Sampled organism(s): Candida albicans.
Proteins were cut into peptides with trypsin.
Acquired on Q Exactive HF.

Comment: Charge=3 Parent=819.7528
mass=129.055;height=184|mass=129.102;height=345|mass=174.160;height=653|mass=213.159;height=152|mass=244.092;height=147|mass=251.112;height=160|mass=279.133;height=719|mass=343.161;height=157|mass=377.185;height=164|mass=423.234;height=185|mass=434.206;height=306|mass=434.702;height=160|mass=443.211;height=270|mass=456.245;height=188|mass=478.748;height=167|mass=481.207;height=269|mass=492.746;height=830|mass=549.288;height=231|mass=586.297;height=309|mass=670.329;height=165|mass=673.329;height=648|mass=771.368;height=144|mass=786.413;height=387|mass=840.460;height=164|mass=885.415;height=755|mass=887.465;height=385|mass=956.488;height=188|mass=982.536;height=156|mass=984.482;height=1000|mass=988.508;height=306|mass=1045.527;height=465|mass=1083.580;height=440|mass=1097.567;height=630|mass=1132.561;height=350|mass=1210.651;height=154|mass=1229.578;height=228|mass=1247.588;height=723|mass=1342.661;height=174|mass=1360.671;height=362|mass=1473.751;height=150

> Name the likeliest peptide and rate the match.
RNVDANTNVLLDSGTTISYFTR (confidence 99%)

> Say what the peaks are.
internal VL (213.16), b(7)-18^2 (377.19), y(3) (423.23), b(8)-18^2 (434.21), b(8)-17^2 (434.70), b(8)^2 (443.21), b(9)^2 (492.75), b(10)^2 (549.29), y(4) (586.30), b(6) (670.33), y(5) (673.33), b(7) (771.37), y(6) (786.41), b(8) (885.42), y(7) (887.47), a(9) (956.49), b(9) (984.48), y(8) (988.51), y(9) (1045.53), b(10) (1097.57), y(10) (1132.56), b(11) (1210.65), y(11)-18 (1229.58), y(11) (1247.59), y(12)-18 (1342.66), y(12) (1360.67), y(13) (1473.75)

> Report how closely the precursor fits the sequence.
Error in ppm: +2.8 (calculated m/z 819.7505).

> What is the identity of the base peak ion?
The signal at m/z 984.482 corresponds to b(9), namely the first 9 residues (RNVDANTNV), charge 1+.

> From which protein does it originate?
Secreted aspartic protease 5 (SAP5, P43094), residues 283 to 304.

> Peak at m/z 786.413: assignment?
m/z 786.413 is due to y(6), that is, the last 6 residues (ISYFTR), charge 1+.